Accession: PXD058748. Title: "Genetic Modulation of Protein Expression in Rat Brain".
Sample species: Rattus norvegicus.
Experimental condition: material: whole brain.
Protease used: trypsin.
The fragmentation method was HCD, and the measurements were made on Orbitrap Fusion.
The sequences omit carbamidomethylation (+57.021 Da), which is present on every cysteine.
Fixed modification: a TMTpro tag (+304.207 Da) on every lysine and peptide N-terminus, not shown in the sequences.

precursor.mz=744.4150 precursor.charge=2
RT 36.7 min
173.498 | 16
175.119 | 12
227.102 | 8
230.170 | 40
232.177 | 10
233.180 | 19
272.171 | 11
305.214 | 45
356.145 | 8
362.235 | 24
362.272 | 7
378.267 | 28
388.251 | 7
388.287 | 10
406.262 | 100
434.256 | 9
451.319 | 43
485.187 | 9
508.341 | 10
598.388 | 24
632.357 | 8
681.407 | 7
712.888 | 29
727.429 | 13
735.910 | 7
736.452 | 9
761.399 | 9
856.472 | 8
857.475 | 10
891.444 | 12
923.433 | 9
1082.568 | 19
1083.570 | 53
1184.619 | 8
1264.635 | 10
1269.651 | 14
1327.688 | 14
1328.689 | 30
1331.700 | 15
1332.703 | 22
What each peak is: y1 451.32 | y2 598.39 | y3 727.43 | y4 856.47 | y6 1082.57 | b1 406.26 | b3 632.36 | b4 761.40 | a1 378.27 | int PEE 356.15 | int PEEE 485.19 | whole tag 305.21
Best hit: TPEEEFK (0.99)
Modifications: only the fixed ones | Formula: C55[13C]14H108N10[15N]4O21 | Calculated mass: 1486.8165 Da | Mass error: -0.7 ppm | Matched intensity: 42% | Bond coverage: 5 of 6 | Source protein: Collagen type XII alpha 1 chain (Col12a1, A0A0G2KAJ7) | Species: Rattus norvegicus